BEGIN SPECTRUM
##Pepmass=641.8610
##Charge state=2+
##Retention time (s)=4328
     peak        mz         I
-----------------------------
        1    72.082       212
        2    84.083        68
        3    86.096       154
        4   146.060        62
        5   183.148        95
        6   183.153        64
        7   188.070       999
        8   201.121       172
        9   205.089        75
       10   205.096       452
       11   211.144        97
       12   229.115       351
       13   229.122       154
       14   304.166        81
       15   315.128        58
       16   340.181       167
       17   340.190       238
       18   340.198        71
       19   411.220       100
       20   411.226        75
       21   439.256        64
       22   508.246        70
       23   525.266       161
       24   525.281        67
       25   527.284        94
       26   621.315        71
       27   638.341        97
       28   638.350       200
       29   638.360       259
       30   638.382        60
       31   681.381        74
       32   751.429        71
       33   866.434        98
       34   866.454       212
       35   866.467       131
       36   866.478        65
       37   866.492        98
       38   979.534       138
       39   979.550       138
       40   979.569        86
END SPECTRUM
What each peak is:
* 205.096 = y1 +W
* 304.166 = y2 +V
* 229.115 = b2 +VE
* 439.256 = b4 +LP
* 681.381 = b6 +IE
* 866.467 = b8 +AN
* 979.550 = b9 +L
* 201.121 = a2
* 315.128 = internal EAN
* 340.190 = internal ELP
* 411.226 = internal PIEA
* 525.266 = internal PIEAN
* 638.350 = internal PIEANL
* 72.082 = imm(V)
* 86.096 = imm(L/I)
Putative IDs:
* VELPIEANLVW | very high, 99%
Mods: none | Theoretical neutral mass: 1281.6969 Da | Error: +8.2 ppm | Bonds covered: 6 of 10 | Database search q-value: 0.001 | Protein match: Heat shock protein 105 kDa (HSPH1, Q92598) | Residues: 594-604 | Taxon: Homo sapiens | Neutral mass: 1281.707 Da | Stretches of unproven order: V1-E2, L3-P4, I5-E6, A7-N8

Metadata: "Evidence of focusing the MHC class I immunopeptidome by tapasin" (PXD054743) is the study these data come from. The sample was prepared from Homo sapiens. Prep note: protease digestion skipped. What were the spectra measured on? TripleTOF 5600.